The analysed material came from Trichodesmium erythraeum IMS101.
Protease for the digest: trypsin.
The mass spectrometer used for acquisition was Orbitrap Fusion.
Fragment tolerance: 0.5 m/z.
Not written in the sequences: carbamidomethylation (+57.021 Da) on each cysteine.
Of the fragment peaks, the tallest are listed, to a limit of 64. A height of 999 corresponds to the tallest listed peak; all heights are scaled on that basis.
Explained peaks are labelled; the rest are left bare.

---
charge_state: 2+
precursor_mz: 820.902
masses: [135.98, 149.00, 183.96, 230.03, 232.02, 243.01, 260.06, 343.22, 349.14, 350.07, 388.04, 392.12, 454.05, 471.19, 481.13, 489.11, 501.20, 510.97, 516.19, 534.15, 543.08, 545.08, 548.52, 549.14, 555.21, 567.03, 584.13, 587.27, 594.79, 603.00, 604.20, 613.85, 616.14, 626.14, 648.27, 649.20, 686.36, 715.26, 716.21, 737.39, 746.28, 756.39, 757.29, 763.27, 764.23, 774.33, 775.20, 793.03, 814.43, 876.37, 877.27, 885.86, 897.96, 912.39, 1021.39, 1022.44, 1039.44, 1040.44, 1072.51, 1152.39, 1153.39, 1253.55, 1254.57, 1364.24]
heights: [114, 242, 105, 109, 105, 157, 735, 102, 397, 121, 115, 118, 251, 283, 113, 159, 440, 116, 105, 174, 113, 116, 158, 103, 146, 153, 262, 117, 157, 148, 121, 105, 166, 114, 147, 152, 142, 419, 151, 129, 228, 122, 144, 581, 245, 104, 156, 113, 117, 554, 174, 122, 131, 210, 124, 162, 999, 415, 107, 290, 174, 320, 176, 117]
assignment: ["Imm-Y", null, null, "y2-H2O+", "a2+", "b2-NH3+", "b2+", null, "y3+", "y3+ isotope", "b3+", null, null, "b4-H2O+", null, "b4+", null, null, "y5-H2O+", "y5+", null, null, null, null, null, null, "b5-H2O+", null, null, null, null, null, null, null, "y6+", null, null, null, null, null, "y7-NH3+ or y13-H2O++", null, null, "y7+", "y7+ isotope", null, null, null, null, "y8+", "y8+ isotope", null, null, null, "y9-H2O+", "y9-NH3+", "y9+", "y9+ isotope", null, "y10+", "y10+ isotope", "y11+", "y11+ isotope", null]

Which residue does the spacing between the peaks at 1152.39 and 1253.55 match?
Observed difference: 101.16. Matching residue: threonine (T). Residue mass: 101.05.

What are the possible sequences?
1) MQQTIYLDNNATTK (prob. 99%)

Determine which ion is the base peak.
The annotation at m/z 1039.44 is y9+, which stands for the last 9 residues (YLDNNATTK), charge 1+.